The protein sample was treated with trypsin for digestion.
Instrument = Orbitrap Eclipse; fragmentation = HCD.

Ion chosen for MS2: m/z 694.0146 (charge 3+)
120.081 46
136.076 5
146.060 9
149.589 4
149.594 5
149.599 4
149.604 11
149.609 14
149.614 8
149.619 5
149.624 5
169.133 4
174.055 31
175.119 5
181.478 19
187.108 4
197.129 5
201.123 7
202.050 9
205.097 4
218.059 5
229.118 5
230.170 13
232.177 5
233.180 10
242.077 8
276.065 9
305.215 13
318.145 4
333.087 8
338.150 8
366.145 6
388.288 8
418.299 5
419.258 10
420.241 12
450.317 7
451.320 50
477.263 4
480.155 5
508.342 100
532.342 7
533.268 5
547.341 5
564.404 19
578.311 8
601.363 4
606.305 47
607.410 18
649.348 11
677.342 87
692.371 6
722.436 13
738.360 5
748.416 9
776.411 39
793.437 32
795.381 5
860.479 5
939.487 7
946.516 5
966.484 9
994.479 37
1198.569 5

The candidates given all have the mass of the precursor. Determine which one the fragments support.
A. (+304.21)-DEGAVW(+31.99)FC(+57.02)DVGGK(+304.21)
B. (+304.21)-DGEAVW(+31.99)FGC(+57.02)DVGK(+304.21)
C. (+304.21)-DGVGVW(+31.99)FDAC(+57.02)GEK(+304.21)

B. Matched ions (b and y): 8 for A, 12 for B and 3 for C.

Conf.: 90%
Assigned peaks: imm. F at 120.081 | FG internal at 205.097 | GC(+57.02) internal at 218.059 | C(+57.02)D internal at 276.065 | intact tag at 305.215 | VW(+31.99) internal at 318.145 | GC(+57.02)D internal at 333.087 | W(+31.99)F-CO internal at 338.150 | W(+31.99)F internal at 366.145 | b(1) at 420.241 | y(1) at 451.320 | b(2) at 477.263 | FGC(+57.02)D internal at 480.155 | y(2) at 508.342 | a(3) at 578.311 | b(3) at 606.305 | y(3) at 607.410 | a(4) at 649.348 | b(4) at 677.342 | y(4) at 722.436 | a(5) at 748.416 | b(5) at 776.411 | y(6) at 939.487 | a(6) at 966.484 | b(6) at 994.479 | b(8) at 1198.569